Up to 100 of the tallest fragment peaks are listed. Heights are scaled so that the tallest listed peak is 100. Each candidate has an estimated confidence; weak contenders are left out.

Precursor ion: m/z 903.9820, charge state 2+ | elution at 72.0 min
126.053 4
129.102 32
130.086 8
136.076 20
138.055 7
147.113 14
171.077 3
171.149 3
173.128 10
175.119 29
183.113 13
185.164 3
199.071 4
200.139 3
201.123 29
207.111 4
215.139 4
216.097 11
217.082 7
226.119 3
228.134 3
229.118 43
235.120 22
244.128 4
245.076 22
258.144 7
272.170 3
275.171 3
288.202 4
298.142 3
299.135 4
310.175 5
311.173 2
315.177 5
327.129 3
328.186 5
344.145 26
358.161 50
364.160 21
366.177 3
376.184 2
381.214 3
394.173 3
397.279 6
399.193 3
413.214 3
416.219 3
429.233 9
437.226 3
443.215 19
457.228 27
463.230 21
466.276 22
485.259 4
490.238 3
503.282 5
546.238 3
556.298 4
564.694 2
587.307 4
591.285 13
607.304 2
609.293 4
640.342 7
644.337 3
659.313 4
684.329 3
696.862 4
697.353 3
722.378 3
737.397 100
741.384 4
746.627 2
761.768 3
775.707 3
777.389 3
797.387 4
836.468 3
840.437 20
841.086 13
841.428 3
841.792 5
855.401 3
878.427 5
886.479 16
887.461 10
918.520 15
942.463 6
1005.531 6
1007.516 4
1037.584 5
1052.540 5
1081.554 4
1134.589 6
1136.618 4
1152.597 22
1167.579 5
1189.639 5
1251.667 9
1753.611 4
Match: IDEVVVTNTVPHEVQK
Probability: 99%
Modified residues: none; Error: -1.6 ppm; Backbone bonds with an ion: 11 of 15; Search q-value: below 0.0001; Source protein: Putative ribose-phosphate pyrophosphokinase 1,2 (G4VHZ6); Observed mass: 1805.949 Da; Residues the ladder does not order: I1-D2, T7-T9, E13-V14
Interpreted peaks: 129.102: y1-H2O | 130.086: y1-NH3 | 147.113: y1 | 201.123: a2 | 229.118: b2 | 258.144: y2-NH3 | 275.171: y2 | 310.175: internal-EVV-H2O | 328.186: internal-EVV | 344.145: internal-DEV | 358.161: b3 | 364.160: internal-PHE | 366.177: internal-HEV | 429.233: a4 | 443.215: internal-DEVV | 457.228: b4 | 463.230: internal-VPHE | 503.282: y4 | 556.298: b5 | 591.285: internal-PHEVQ | 640.342: y5 | 644.337: b12-NH3²⁺ | 737.397: y6 | 836.468: y7 | 1134.589: y10-H2O | 1152.597: y10 | 1251.667: y11

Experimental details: The sample is from Schistosoma mansoni. Conditions of this sample: material: male head; time: adult, 45 days after mouse infection; sex: male. Proteins were digested with trypsin.